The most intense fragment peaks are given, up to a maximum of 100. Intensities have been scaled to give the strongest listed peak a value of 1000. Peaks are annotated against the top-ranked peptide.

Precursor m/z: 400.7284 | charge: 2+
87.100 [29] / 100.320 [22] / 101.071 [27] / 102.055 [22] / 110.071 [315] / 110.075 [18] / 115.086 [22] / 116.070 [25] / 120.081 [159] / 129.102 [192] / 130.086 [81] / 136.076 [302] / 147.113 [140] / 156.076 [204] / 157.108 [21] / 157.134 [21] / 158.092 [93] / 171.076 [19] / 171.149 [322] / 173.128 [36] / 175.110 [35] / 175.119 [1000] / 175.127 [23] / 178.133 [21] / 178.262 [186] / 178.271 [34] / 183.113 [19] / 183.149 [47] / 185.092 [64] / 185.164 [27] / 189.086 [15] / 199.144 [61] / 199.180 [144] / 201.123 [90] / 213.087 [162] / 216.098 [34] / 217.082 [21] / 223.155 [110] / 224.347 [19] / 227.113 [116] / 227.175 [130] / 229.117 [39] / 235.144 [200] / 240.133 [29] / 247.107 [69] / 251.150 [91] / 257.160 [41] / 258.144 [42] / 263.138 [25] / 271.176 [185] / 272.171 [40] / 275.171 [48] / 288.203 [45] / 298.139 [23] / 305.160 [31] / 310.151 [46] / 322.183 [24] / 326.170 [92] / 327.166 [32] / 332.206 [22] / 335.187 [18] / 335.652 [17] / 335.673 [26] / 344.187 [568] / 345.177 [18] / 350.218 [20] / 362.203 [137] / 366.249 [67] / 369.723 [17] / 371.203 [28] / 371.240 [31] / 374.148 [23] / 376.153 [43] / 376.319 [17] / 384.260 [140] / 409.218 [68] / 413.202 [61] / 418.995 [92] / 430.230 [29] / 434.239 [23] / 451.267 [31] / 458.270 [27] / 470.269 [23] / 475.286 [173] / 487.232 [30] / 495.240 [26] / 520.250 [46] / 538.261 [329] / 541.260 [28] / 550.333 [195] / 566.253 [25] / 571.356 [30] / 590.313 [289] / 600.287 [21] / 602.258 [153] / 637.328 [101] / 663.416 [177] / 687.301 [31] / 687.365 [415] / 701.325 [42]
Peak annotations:
m/z 147.113: y1
m/z 275.171: y2
m/z 362.203: y3
m/z 475.286: y4
m/z 590.313: y5
m/z 687.365: y6
m/z 344.187: y6^2+
m/z 326.170: b3
m/z 129.102: y1-H2O
m/z 130.086: y1-NH3
m/z 257.160: y2-H2O
m/z 258.144: y2-NH3
m/z 345.177: y3-NH3
m/z 335.673: y6-NH3^2+
m/z 183.149: a2
m/z 413.202: int. PDIS
m/z 541.260: int. PDISQ
m/z 101.071: imm(Q)
ID: IPDISQK
Est. probability: 0.99
Molecular formula: C35H61N9O12
Theoretical neutral mass: 799.4440 Da
Mass error: -2.1 ppm
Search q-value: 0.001
Residues whose order the peaks leave open: none

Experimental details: The digesting enzyme was trypsin. Instrument: Orbitrap Fusion Lumos; fragmentation: HCD.